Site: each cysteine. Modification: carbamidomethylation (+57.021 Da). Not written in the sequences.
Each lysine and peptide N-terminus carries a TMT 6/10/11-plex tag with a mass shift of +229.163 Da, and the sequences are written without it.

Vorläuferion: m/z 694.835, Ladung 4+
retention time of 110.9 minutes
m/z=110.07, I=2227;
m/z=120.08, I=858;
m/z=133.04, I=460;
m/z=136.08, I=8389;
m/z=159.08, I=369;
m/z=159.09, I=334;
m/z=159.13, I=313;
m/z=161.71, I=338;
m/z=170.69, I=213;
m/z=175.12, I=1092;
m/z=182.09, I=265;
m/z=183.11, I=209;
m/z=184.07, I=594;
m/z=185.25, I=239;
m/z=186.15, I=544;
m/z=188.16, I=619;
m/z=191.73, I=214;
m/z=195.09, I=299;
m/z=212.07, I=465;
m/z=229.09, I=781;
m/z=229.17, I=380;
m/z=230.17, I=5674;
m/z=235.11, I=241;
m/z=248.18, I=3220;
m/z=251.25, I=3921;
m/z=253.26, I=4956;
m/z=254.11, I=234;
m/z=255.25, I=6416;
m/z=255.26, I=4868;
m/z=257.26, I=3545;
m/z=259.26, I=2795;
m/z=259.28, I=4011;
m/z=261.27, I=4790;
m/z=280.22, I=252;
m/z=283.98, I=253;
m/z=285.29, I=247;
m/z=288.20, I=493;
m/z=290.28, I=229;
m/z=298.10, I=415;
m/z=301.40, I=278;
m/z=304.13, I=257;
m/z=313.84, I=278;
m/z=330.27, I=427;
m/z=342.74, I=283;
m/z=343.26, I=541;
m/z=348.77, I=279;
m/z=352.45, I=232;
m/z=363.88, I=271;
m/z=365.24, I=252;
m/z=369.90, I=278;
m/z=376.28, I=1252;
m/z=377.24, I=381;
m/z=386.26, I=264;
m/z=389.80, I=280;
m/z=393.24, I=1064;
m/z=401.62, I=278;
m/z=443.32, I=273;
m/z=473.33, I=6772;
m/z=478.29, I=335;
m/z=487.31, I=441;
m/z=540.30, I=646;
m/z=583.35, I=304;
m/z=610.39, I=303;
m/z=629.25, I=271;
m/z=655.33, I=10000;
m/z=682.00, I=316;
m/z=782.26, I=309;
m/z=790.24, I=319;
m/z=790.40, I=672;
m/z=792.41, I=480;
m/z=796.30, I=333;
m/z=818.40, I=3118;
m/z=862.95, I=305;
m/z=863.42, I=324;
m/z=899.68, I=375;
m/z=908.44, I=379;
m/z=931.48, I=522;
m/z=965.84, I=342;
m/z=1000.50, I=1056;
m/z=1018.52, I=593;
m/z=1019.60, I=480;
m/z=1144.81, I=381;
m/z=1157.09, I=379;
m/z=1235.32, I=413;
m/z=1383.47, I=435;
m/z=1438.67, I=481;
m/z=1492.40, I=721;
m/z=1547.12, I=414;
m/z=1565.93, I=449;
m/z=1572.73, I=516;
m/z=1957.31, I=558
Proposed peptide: YFDYLSAYSACNQGHCHPK
Confidence in the match: secure
Alternatives: -
Mods: only the fixed ones; Chemical formula: C118[13C]8H180N30[15N]2O35S2; Monoisotopic mass: 2775.2939 Da; Explained intensity: 41%; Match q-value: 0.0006; Observed mass: 2775.311 Da
Assigned peaks: 110.07: H immonium, 120.08: F immonium, 133.04: C(cam) immonium, 136.08: Y immonium, 230.17: cleaved tag, 365.24: a1, 376.28: y1, 393.24: b1, 473.33: y2, 540.30: b2, 610.39: y3, 655.33: b3, 790.40: a4, 818.40: b4, 931.48: b5, 1000.50: b6-H2O, 1018.52: b6

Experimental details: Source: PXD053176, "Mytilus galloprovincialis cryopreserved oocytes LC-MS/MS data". Sample from Mytilus galloprovincialis. The sample: material: oocytes; multiplexed conditions: seawater control, DMSO 1.5 M, ethylene glycol 1.5 M, each cryoprotectant with flash freezing or monitored slow freezing; fraction: 8. Protease: trypsin. The measurements were made on LTQ Orbitrap Elite.